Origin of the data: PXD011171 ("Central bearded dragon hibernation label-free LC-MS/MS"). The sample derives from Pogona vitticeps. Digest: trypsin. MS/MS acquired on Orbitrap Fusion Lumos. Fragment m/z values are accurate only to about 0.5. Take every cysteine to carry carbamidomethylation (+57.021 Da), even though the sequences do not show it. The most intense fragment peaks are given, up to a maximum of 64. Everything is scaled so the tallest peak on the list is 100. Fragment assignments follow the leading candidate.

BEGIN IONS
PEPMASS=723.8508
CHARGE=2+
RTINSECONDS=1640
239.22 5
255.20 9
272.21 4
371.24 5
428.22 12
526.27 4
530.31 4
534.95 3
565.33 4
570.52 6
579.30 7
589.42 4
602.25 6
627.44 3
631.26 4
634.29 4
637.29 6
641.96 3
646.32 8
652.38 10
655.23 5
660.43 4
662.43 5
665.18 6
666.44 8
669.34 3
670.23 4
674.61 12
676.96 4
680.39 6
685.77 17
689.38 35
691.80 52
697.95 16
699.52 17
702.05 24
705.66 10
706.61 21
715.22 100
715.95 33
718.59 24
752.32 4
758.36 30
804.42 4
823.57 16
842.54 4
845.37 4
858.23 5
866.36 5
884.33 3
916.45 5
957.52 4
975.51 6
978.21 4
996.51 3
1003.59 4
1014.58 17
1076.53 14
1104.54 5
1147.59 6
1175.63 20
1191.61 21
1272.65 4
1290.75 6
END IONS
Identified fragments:
* 272.21 = y2 +PR
* 602.25 = y6
* 689.38 = y7 +S
* 804.42 = y8 +D
* 1076.53 = y11 +TGN
* 1191.61 = y12 +D
* 674.61 = y13++ +R
* 371.24 = b3 +VRD
* 758.36 = b7
* 845.37 = b8 +S
* 916.45 = b9 +A
* 1003.59 = b10 +S
* 1104.54 = b11 +T
* 1175.63 = b12 +A
* 1272.65 = b13 +P
* 255.20 = y2-NH3
* 957.52 = y10-H2O
* 239.22 = b2-NH3
* 1147.59 = a12
* 715.22 = parent-H2O++
What it could be:
1) VRDTGNDSASTAPR 99%
PTMs: none
Formula: C56H95N21O24
Calculated mass: 1445.6859 Da
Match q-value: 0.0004
From protein: Oxidation resistance protein 1 (OXR1, A0ABM5GCJ1)
Measured neutral mass: 1445.687 Da
Order not fixed by the main ion series: T4-N6